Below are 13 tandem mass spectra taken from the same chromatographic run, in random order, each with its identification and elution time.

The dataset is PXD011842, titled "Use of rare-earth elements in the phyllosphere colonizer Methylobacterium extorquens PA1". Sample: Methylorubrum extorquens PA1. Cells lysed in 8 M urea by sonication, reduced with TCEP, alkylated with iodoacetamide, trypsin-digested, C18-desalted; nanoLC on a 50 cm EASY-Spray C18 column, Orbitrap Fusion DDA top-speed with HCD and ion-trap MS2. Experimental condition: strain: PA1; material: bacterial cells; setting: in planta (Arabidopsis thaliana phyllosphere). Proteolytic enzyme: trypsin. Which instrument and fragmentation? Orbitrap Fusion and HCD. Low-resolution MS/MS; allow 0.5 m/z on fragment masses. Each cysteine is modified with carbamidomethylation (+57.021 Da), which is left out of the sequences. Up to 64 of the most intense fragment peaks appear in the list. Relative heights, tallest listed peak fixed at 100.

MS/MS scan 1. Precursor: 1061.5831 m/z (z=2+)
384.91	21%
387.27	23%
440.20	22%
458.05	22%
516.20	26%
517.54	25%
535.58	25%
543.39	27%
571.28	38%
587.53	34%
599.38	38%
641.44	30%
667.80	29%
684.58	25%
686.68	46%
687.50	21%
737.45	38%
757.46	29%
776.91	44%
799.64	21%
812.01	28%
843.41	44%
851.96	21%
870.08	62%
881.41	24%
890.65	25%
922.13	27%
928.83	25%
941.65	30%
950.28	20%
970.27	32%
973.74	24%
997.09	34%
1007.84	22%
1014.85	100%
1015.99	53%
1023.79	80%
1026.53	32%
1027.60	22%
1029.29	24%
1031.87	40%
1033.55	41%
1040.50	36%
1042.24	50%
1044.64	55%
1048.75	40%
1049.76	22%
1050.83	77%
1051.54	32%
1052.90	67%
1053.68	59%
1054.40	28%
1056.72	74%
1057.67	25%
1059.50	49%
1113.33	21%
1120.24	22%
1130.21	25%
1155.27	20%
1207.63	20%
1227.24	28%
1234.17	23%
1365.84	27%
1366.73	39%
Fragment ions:
ion	m/z
y6	516.20
y7	587.53
y9	799.64
y15	1365.84
y16++	776.91
y21++	1033.55
b4	387.27
b5	458.05
b6	571.28
b7	757.46
b10	1040.50
b5-H2O	440.20
a6	543.39
precursor-H2O++	1052.90
Proposed sequence: GTDLAIWPGELVALVAPSGAGK (99%)
RT: 107.2 min

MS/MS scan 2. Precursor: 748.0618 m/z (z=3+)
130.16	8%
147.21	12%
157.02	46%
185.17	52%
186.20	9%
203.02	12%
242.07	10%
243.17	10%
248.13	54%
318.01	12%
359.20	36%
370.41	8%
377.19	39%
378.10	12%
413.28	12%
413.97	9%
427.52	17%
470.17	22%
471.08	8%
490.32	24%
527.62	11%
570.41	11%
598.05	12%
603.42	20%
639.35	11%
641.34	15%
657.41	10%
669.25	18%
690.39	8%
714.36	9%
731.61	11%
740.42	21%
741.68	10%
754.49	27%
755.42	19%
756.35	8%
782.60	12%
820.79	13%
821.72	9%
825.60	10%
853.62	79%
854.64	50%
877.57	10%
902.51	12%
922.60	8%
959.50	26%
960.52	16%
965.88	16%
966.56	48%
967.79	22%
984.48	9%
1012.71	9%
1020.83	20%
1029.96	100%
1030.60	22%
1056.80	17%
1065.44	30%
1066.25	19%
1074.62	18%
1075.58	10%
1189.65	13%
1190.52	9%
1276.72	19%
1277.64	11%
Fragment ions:
ion	m/z
y1	147.21
y2	248.13
y3	377.19
y4	490.32
y5	603.42
y6	731.61
y8	902.51
y9	959.50
y10	1074.62
y11	1189.65
y12	1276.72
y18++	965.88
y20++	1029.96
y21++	1065.44
b2	185.17
b3	242.07
b5	370.41
b8	754.49
b9	853.62
b9++	427.52
b10	966.56
b11++	527.62
b17++	820.79
y1-NH3	130.16
y3-H2O	359.20
y6-NH3	714.36
b15-H2O++	690.39
a2	157.02
y3 isotope	378.10
b9 isotope	854.64
y9 isotope	960.52
y10 isotope	1075.58
y11 isotope	1190.52
y12 isotope	1277.64
Proposed sequence: IAGAGRVEVISDDGGNQLLETK (99%)
RT: 55.1 min

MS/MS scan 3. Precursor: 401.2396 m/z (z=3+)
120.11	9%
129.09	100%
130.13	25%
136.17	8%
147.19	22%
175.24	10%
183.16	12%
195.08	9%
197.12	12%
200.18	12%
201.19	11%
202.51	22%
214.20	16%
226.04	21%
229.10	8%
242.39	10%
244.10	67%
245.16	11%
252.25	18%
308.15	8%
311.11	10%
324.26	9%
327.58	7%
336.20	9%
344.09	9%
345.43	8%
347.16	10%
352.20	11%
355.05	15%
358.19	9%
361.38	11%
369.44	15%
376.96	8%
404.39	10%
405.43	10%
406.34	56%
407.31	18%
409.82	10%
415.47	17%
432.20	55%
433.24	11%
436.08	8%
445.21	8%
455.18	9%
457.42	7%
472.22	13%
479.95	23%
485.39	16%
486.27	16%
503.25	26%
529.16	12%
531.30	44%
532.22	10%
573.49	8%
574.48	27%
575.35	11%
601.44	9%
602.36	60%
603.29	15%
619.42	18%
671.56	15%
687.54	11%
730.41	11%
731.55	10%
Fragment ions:
ion	m/z
y1	147.19
y2	244.10
y4	472.22
y6	671.56
y6++	336.20
b2	214.20
b4	432.20
b5	531.30
b6	602.36
b7	730.41
b8++	415.47
b9++	479.95
y1-H2O	129.09
b2-NH3	197.12
b8-H2O++	406.34
Imm-F	120.11
b4 isotope	433.24
b5 isotope	532.22
b6 isotope	603.29
Proposed sequence: GRFAVAKVEPK (99%)
RT: 17.4 min

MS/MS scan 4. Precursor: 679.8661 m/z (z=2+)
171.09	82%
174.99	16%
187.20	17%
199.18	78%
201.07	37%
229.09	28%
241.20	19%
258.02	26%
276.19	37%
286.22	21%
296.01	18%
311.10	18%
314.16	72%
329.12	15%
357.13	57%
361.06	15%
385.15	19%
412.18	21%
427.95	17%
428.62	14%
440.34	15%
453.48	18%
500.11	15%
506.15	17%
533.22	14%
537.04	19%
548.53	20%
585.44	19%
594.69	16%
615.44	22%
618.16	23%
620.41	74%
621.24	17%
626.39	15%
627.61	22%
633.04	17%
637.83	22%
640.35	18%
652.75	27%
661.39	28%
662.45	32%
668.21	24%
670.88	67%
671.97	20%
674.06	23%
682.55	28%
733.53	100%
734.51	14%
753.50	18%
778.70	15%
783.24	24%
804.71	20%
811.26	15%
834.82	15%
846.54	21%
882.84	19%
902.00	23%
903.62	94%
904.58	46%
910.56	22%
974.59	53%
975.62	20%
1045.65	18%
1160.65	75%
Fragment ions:
ion	m/z
y2	276.19
y4	533.22
y5	620.41
y6	733.53
y7	846.54
y8	903.62
y9	974.59
y10	1045.65
y11	1160.65
b2	199.18
b3	314.16
b4	385.15
b7	626.39
a2	171.09
a3	286.22
precursor-H2O++	670.88
y5 isotope	621.24
y6 isotope	734.51
y8 isotope	904.58
y9 isotope	975.62
Proposed sequence: VVDAAGILSQETR (99%)
RT: 56.1 min

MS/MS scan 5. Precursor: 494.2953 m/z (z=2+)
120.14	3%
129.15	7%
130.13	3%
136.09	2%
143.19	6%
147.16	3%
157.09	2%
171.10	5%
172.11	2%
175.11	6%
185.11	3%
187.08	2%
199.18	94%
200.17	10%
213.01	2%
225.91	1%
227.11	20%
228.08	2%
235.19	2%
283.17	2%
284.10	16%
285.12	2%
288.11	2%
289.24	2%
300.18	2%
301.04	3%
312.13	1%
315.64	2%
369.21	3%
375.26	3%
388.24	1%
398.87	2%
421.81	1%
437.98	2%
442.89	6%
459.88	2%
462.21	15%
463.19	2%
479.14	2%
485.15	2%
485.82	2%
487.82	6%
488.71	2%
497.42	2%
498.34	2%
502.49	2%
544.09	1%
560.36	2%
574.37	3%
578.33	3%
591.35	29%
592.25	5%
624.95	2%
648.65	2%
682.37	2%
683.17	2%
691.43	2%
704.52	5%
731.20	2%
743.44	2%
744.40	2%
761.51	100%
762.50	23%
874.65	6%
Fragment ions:
ion	m/z
y1	175.11
y3	375.26
y4	462.21
y5	591.35
y6	704.52
y7	761.51
y8	874.65
b2	227.11
b3	284.10
y5-NH3	574.37
a2	199.18
a4	369.21
y4 isotope	463.19
y5 isotope	592.25
y7 isotope	762.50
Proposed sequence: LIGIESSIR (99%)
RT: 50.3 min

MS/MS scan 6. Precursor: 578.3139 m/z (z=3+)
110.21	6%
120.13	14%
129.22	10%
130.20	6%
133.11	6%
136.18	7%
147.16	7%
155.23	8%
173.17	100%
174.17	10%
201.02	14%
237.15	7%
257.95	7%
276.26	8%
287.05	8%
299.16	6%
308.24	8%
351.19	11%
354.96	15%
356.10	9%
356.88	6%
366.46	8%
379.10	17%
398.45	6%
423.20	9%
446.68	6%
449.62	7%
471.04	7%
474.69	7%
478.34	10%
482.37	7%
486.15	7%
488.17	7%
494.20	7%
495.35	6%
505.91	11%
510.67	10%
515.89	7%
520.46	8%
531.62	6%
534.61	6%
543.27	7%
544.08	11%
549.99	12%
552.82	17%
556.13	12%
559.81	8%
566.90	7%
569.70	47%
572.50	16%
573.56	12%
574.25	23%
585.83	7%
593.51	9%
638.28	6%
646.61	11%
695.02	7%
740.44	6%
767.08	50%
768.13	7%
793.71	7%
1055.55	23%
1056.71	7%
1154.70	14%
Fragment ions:
ion	m/z
y1	147.16
y2	276.26
y3	423.20
y4	494.20
y5	593.51
y9	1055.55
y10	1154.70
y11++	646.61
y14++	767.08
b2	201.02
b9++	471.04
a2	173.17
precursor-H2O+++	572.50
Imm-H	110.21
Imm-F	120.13
y9 isotope	1056.71
Proposed sequence: SIGAIHVFDSIVAFEK (99%)
RT: 84.1 min

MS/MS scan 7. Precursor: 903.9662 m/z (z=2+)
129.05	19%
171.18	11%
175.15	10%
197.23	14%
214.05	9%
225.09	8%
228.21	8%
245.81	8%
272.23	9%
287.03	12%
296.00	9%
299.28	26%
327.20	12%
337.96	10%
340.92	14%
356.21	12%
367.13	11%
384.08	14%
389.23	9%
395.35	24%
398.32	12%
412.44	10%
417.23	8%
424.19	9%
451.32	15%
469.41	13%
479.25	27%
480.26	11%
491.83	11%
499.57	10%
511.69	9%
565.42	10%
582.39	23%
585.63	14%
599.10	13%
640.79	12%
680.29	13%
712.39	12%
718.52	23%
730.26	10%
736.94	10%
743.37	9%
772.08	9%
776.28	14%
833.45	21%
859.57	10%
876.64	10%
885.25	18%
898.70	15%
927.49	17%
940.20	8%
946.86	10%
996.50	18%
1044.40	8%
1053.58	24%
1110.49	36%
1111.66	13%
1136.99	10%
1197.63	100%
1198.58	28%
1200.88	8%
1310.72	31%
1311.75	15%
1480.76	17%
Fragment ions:
ion	m/z
y1	175.15
y3	417.23
y6	776.28
y7	833.45
y8	996.50
y9	1053.58
y10	1110.49
y11	1197.63
y12	1310.72
y13++	712.39
y14	1480.76
b2	171.18
b3	228.21
b4	327.20
b5	384.08
b6-H2O	479.25
a4	299.28
a5	356.21
a6	469.41
a7	582.39
b6-H2O isotope	480.26
y10 isotope	1111.66
y11 isotope	1198.58
y12 isotope	1311.75
Proposed sequence: GLGVGLLSGGYGTEELER (99%)
RT: 76.7 min

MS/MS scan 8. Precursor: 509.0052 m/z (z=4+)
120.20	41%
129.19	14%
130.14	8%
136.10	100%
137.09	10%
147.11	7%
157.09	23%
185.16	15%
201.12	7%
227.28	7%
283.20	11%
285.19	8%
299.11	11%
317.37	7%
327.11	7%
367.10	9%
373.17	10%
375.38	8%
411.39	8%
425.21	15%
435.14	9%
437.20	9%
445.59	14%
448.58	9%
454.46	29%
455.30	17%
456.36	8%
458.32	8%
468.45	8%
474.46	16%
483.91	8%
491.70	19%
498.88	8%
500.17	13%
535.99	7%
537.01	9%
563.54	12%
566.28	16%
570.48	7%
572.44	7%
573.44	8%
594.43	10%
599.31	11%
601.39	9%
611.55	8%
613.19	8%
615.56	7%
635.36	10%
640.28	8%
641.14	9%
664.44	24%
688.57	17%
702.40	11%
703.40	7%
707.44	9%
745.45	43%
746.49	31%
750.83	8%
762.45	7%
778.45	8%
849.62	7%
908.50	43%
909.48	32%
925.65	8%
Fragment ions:
ion	m/z
y1	147.11
y3	317.37
y4	454.46
y5	601.39
y6	688.57
y7	745.45
y8	908.50
b2	185.16
b9++	563.54
y1-H2O	129.19
b3-H2O	327.11
b11-H2O++	664.44
a2	157.09
Imm-F	120.20
Imm-Y	136.10
y8 isotope	909.48
Proposed sequence: IACKDLNFYYGSFHGLK (99%)
RT: 58.5 min

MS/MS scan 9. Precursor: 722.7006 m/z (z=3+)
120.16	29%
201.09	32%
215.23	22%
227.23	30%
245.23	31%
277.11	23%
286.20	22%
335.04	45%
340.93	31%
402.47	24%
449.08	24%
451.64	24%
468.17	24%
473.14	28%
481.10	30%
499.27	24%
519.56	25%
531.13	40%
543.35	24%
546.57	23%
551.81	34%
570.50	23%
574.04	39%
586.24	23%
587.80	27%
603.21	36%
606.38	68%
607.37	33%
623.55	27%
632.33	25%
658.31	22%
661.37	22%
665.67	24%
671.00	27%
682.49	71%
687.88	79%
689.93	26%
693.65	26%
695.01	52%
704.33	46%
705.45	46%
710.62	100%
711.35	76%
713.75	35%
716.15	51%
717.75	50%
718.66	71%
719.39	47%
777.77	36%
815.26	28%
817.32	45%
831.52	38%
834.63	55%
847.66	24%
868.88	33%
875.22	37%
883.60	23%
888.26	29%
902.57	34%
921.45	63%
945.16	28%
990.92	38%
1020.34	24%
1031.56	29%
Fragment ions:
ion	m/z
y5	606.38
y6	719.39
y7	834.63
y8	921.45
b7	661.37
b9	831.52
b10	902.57
b11	1031.56
b12++	574.04
b13++	623.55
Imm-F	120.16
y5 isotope	607.37
Proposed sequence: GGIKGTFGLAEDVSDISLACR (99%)
RT: 73.1 min

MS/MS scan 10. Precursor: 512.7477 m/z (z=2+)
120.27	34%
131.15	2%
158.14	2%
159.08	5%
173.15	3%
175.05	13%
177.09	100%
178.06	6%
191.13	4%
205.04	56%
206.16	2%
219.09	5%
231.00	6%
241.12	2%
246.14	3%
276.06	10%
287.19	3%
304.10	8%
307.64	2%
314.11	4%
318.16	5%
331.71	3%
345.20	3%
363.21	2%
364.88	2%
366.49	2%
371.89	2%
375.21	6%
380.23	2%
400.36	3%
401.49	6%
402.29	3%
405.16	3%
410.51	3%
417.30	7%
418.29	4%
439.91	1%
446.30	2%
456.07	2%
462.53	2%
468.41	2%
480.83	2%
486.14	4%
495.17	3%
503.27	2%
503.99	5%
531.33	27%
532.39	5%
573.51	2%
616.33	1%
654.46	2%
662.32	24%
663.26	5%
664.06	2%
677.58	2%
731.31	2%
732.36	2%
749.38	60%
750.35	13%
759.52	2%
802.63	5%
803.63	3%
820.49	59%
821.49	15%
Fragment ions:
ion	m/z
y1	175.05
y2	304.10
y3	417.30
y4	531.33
y5	662.32
y6	749.38
y7	820.49
b2	205.04
b3	276.06
b4	363.21
y1-NH3	158.14
y2-NH3	287.19
y6-H2O	731.31
b4-H2O	345.20
a2	177.09
Imm-F	120.27
y4 isotope	532.39
y5 isotope	663.26
y6 isotope	750.35
y7 isotope	821.49
Proposed sequence: GFASMNIER (99%)
RT: 42.8 min

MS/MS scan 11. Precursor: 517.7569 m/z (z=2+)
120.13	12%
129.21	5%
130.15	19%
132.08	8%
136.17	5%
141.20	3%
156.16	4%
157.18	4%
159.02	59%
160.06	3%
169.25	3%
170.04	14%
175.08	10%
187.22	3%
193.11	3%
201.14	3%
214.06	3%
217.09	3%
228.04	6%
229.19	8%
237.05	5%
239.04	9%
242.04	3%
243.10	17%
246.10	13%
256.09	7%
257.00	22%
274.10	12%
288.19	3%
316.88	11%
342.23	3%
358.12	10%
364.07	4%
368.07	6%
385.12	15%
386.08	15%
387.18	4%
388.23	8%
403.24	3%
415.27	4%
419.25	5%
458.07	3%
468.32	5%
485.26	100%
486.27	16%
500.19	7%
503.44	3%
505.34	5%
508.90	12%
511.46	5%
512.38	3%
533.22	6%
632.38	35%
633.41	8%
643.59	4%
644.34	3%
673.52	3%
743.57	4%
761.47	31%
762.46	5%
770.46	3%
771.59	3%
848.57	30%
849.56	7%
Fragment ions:
ion	m/z
y1	175.08
y4	388.23
y5	485.26
y5++	243.10
y6	632.38
y6++	316.88
y7	761.47
y8	848.57
b2	274.10
b3	403.24
y1-H2O	157.18
y2-NH3	229.19
y5-NH3	468.32
b2-H2O	256.09
b3-H2O	385.12
b3-NH3	386.08
y2 or a2	246.10
precursor-H2O++	508.90
Imm-F	120.13
b3-NH3 isotope	387.18
y5 isotope	486.27
y6 isotope	633.41
y7 isotope	762.46
y8 isotope	849.56
Proposed sequence: WSEFPAAAR (99%)
RT: 45.2 min

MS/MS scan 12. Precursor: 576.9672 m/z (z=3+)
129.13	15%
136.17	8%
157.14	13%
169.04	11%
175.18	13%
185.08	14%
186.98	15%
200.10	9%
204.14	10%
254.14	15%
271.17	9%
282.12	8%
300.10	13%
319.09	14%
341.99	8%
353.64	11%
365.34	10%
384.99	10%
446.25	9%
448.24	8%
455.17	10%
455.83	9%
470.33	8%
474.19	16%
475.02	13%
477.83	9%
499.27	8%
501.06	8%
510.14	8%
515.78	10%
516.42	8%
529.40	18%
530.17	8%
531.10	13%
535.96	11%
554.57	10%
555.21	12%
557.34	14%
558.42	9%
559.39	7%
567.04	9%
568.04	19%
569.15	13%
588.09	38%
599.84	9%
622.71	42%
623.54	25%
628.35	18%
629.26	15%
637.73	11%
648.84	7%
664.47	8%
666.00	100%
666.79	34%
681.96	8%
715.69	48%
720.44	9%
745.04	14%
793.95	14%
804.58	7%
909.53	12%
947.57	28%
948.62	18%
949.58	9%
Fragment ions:
ion	m/z
y1	175.18
y4	448.24
y9	947.57
y9++	474.19
y10++	531.10
y11++	588.09
y12++	637.73
y13++	666.00
y14++	715.69
b2	186.98
b3	300.10
b6	555.21
b10++	455.83
b15++	720.44
y1-H2O	157.14
b2-H2O	169.04
b3-H2O	282.12
y9 isotope	948.62
Proposed sequence: EGIVGVNIGANKESADR (99%)
RT: 40.2 min

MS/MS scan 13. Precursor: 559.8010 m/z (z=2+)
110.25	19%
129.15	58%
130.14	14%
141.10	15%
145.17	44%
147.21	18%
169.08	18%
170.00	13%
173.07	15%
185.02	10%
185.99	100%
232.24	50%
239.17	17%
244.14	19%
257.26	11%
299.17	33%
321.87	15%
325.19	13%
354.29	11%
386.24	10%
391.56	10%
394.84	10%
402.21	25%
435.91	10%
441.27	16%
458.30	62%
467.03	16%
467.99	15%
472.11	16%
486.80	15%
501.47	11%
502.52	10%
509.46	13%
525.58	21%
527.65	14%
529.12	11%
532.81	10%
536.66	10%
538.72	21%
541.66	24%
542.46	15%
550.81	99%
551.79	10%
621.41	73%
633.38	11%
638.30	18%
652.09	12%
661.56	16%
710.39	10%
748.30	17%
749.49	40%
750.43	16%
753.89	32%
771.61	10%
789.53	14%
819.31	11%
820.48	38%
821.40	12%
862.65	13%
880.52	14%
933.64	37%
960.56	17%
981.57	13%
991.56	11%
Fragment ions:
ion	m/z
y2	232.24
y4	458.30
y5	621.41
y6	749.49
y7	820.48
y8	933.64
b2	185.99
b3	299.17
b6	661.56
y4-NH3	441.27
b2-NH3	169.08
precursor-H2O++	550.81
y6 isotope	750.43
y7 isotope	821.40
Proposed sequence: GQIAKYPEGR (99%)
RT: 14.2 min